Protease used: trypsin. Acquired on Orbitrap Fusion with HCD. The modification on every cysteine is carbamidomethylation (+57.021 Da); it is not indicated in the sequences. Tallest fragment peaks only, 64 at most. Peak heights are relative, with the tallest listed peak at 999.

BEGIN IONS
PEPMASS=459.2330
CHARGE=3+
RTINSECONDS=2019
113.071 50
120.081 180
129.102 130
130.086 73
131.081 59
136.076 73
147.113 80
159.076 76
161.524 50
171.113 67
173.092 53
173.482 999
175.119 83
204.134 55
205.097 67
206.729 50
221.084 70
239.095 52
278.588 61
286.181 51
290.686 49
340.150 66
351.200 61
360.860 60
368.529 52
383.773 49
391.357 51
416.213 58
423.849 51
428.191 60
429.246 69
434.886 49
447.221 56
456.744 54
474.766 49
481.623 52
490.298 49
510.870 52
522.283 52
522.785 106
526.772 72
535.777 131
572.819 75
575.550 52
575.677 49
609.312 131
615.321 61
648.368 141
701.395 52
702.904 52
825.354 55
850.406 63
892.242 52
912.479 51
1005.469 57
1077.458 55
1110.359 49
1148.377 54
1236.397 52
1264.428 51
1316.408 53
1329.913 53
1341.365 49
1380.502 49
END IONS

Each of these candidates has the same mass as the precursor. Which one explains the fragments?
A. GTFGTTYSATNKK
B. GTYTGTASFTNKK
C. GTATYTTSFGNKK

A, which is GTFGTTYSATNKK. The matched b and y ions number 8 for A, 4 for B and 3 for C.

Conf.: 99%
Annotation:
F immonium: 120.08
y(1)-H2O+: 129.10
y(1)-NH3+: 130.09
a(2)+: 131.08
Y immonium: 136.08
y(1)+: 147.11
b(2)+: 159.08
y(8)++: 456.74
y(4)+: 490.30
y(10)-H2O++: 526.77
y(10)++: 535.78
y(11)++: 609.31
y(6)+: 648.37
y(8)+: 912.48